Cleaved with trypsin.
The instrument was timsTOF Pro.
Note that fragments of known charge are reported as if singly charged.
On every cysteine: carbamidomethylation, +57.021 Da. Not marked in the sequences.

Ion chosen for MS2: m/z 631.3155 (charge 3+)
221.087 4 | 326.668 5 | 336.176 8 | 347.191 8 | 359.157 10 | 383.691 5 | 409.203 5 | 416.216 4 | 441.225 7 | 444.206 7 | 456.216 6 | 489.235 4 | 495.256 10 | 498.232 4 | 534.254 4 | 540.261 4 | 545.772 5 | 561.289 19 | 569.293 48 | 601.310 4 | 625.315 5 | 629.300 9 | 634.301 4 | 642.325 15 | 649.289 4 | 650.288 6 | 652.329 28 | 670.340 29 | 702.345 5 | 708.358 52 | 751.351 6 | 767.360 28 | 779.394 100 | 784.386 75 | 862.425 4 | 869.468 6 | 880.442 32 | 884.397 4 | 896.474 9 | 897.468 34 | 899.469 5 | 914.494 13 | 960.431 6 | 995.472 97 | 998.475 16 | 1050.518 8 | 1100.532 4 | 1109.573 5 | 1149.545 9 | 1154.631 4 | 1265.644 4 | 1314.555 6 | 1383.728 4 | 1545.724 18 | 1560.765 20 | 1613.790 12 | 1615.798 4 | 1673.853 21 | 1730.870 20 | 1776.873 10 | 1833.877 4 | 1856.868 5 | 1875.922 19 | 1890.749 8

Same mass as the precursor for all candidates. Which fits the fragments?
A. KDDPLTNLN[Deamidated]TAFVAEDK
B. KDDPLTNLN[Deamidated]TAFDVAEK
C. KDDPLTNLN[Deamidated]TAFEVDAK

Candidate B, KDDPLTNLN[Deamidated]TAFDVAEK.

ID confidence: 99%
Identified fragments: 326.668 is b6-H2O++; 347.191 is y3; 359.157 is b3; 383.691 is b7-H2O++; 444.206 is int TNLN[Deamidated]; 456.216 is b4; 489.235 is y9-H2O++; 498.232 is y9++; 545.772 is y10-H2O++; 561.289 is y5; 569.293 is b5; 625.315 is p-H2O+++; 652.329 is b6-H2O; 670.340 is b6; 708.358 is y6; 767.360 is b7-NH3; 779.394 is y7; 784.386 is b7; 862.425 is y8-H2O; 869.468 is a8; 880.442 is y8; 897.468 is b8; 995.472 is y9; 1545.724 is b14